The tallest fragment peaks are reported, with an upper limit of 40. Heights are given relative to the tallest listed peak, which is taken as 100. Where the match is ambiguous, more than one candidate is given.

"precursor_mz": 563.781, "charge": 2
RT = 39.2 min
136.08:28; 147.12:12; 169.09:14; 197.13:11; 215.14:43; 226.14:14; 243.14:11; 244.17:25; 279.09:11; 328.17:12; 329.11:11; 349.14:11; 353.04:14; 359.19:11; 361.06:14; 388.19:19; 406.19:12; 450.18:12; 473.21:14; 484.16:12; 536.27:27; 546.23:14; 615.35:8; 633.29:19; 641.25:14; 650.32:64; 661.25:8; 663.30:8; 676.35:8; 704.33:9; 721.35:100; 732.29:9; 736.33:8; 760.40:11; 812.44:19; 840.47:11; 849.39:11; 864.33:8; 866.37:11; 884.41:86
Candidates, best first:
1) ELYANYEPK (90%)
PTMs: none
Molecular formula: C52H75N11O17
Theoretical neutral mass: 1125.5342 Da
Explained intensity: 55%
Bonds covered: 5 of 8
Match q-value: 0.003
Measured neutral mass: 1125.547 Da
Peak identities: 244.17 [y2], 536.27 [y4], 650.32 [y5], 721.35 [y6], 884.41 [y7], 406.19 [b3], 633.29 [y5-NH3], 704.33 [y6-NH3], 388.19 [b3-H2O], 736.33 [b6-H2O], 866.37 [b7-NH3], 215.14 [a2]

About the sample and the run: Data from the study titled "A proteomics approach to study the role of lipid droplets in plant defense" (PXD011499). Sample organism: Arabidopsis thaliana. The study asks whether lipid droplets take part in plant immunity. Lipid droplets were isolated from Arabidopsis leaves infected with Pseudomonas syringae pv. tomato DC3000 avrRpm1 (24 h and 72 h) and from senescent leaves, and their proteomes were analysed. Only one run is deposited. Sample conditions: material: leaf lipid droplets. Protein digestion was performed with trypsin. The peptides were measured on TripleTOF 5600.